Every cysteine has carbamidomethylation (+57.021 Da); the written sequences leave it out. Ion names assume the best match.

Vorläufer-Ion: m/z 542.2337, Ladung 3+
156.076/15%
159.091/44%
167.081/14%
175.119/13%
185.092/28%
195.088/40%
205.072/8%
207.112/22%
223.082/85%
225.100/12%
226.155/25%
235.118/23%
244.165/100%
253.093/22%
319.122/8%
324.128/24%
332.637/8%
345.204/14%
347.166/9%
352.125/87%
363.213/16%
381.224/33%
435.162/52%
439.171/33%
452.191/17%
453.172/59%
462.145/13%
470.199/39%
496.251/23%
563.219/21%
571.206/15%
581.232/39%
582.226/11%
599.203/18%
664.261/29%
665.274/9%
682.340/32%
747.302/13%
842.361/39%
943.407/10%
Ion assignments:
244.165,y2
381.224,y3
496.251,y4
842.361,y6
943.407,y7
223.082,b2
352.125,b3
453.172,b4
581.232,b5
226.155,y2-H2O
363.213,y3-H2O
205.072,b2-H2O
435.162,b4-H2O
563.219,b5-H2O
332.637,b6-H2O(2+)
195.088,a2
324.128,a3
225.100,int DH-CO
235.118,int HP
253.093,int DH
439.171,int WDH
462.145,int CWD
599.203,int CWDH
159.091,imm(W)
ID: (fo)-GHETQTTCWDHPK
Posterior probability: 0.90
Mods: formylation on the N-terminus
Chemical formula: C68H97N21O24S
Calculated mass: 1623.6736 Da
Error: +3.5 ppm
Intensity explained: 74%
Protein match: Dystrophin Dp71b (Dmd, A0A023ZT56)
Taxon: Mus musculus
Precursor neutral mass: 1623.679 Da
Order not fixed by the main ion series: G1-H2, C8-W9, P12-K13

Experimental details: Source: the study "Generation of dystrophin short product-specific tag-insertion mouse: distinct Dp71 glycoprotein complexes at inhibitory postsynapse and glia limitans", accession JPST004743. Organism of origin: Mus musculus. The protease used was trypsin. Fragmentation by HCD; spectra measured on Q Exactive.